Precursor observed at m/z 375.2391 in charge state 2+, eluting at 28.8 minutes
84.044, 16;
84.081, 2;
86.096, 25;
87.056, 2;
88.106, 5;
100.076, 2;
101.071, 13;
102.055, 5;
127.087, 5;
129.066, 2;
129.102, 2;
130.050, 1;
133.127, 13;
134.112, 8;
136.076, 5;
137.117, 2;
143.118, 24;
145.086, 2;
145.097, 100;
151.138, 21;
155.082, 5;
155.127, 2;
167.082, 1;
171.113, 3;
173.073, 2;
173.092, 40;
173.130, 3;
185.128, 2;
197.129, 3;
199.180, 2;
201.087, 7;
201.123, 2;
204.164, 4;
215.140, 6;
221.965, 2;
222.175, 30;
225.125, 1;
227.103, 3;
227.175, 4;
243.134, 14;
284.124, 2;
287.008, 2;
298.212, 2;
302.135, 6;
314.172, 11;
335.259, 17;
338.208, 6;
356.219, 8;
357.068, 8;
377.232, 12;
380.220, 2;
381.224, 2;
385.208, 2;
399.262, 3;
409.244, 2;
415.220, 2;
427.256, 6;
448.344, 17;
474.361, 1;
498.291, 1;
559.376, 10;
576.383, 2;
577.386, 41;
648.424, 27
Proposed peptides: {"TAELLAK(+4.03)": "99%"}
Modified residues: a SILAC label on K7 | Molecular formula: C33H56[2H]4N8O11 | Theoretical neutral mass: 748.4633 Da | Bond coverage: 6 of 6 | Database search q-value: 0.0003 | Protein's organism: Homo sapiens | Measured neutral mass: 748.464 Da
What each peak is: 151.14 y1 | 222.18 y2 | 335.26 y3 | 448.34 y4 | 577.39 y5 | 648.42 y6 | 173.09 b2 | 302.14 b3 | 415.22 b4 | 133.13 y1-H2O | 134.11 y1-NH3 | 204.16 y2-H2O | 559.38 y5-H2O | 155.08 b2-H2O | 284.12 b3-H2O | 145.10 a2 | 185.13 int. LA | 199.18 int. LL-CO | 201.09 int. AE | 215.14 int. EL-CO | 225.13 int. EL-H2O | 227.18 int. LL | 243.13 int. EL | 298.21 int. LLA | 314.17 int. AEL | 338.21 int. ELL-H2O | 356.22 int. ELL | 427.26 int. AELL | 84.04 imm. E-H2O | 86.10 imm. L/I | 102.06 imm. E

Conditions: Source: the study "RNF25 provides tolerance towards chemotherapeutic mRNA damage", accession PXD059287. The sample was sourced from Homo sapiens. Sample details: strain: HAP1; material: cells; dose: 5 µM; time: 4 hours; extract: diGly (ubiquitin remnant) peptide enrichment. Digestion: trypsin. Instrument: Q Exactive Plus, HCD.